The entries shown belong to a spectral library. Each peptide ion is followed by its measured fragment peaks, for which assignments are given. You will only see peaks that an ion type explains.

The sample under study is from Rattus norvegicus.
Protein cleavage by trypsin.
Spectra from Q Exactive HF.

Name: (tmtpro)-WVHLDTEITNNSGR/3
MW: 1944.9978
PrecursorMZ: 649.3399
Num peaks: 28
110.071 100 H immonium
158.092 2 y(1)-NH3
175.119 5 y(1)
223.155 3 HL-CO internal
237.135 3 VH internal
251.150 3 HL internal
305.215 9 cleaved tag
366.177 3 HLD internal
463.299 4 a(1)
491.294 23 b(1)
547.259 5 y(5)
562.368 5 a(2)
590.362 50 b(2)
699.426 14 a(3)
727.421 26 b(3)
761.391 17 y(7)
890.433 10 y(8)
955.533 15 b(5)
991.480 22 y(9)
1038.569 7 b(6)-H2O
1088.497 4 y(10)-H2O
1089.484 4 y(10)-NH3
1106.508 30 y(10)
1157.627 2 a(7)
1167.612 4 b(7)-H2O
1185.623 6 b(7)
1219.592 17 y(11)
1356.651 8 y(12)
P(correct): 99%

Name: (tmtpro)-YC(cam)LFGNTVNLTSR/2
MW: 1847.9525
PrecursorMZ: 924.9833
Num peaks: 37
120.081 2 F immonium
175.119 5 y(1)
245.124 1 y(2)-NH3
262.151 2 y(2)
305.214 4 cleaved tag
346.172 1 y(3)-NH3
363.199 2 y(3)
440.283 6 a(1)
468.278 9 b(1)
476.283 2 y(4)
573.299 2 y(5)-NH3
590.326 2 y(5)
600.313 3 a(2)
628.309 7 b(2)
689.394 2 y(6)
713.399 2 a(3)
741.392 7 b(3)
790.441 2 y(7)
860.464 2 a(4)
887.458 2 y(8)-NH3
888.461 7 b(4)
904.484 2 y(8)
915.978 3 parent-H2O++
945.483 3 b(5)
961.506 11 y(9)
1059.526 4 b(6)
1108.575 12 y(10)
1142.562 4 b(7)-H2O
1160.573 7 b(7)
1221.659 7 y(11)
1241.630 2 b(8)-H2O
1259.643 2 b(8)
1364.661 1 y(12)-NH3
1373.683 3 b(9)
1381.690 16 y(12)
1486.766 1 b(10)
1848.958 100 parent
P(correct): 99%

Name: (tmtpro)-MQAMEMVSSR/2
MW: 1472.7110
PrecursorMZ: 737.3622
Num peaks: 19
112.087 11 R-NH3 immonium
158.092 18 y(1)-NH3
175.119 59 y(1)
305.215 57 cleaved tag
332.157 15 y(3)-NH3
349.183 12 y(3)
408.260 22 a(1)
436.255 49 b(1)
564.314 26 b(2)
579.292 57 y(5)
635.351 49 b(3)
708.333 12 y(6)
766.391 38 b(4)
895.434 100 b(5)
910.413 14 y(8)
1021.448 16 y(9)-NH3
1026.474 46 b(6)
1038.470 54 y(9)
1125.546 14 b(7)
P(correct): 99%

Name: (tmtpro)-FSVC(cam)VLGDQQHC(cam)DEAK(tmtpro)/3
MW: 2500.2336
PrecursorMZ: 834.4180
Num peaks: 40
110.071 30 H immonium
298.097 4 HC(cam) internal
305.214 8 cleaved tag
424.288 5 a(1)
451.320 21 y(1)
452.283 15 b(1)
522.357 19 y(2)
539.315 13 b(2)
610.388 5 a(3)
620.372 4 b(3)-H2O
633.389 4 y(3)-H2O
638.383 23 b(3)
651.400 18 y(3)
766.427 30 y(4)
770.419 5 a(4)
798.414 41 b(4)
869.486 7 a(5)
897.482 49 b(5)
909.434 4 y(5)-NH3
925.927 7 b(13)++
926.457 53 y(5)
1010.567 34 b(6)
1063.516 59 y(6)
1067.588 9 b(7)
1173.557 8 y(7)-H2O
1182.615 36 b(8)
1191.575 5 y(7)
1302.611 15 y(8)-NH3
1310.673 15 b(9)
1319.634 8 y(8)
1434.660 7 y(9)
1438.733 20 b(10)
1491.682 23 y(10)
1575.790 10 b(11)
1604.766 12 y(11)
1707.823 6 a(12)
1735.820 5 b(12)
1863.865 8 y(13)
1979.891 15 b(14)
2501.239 100 parent
P(correct): 99%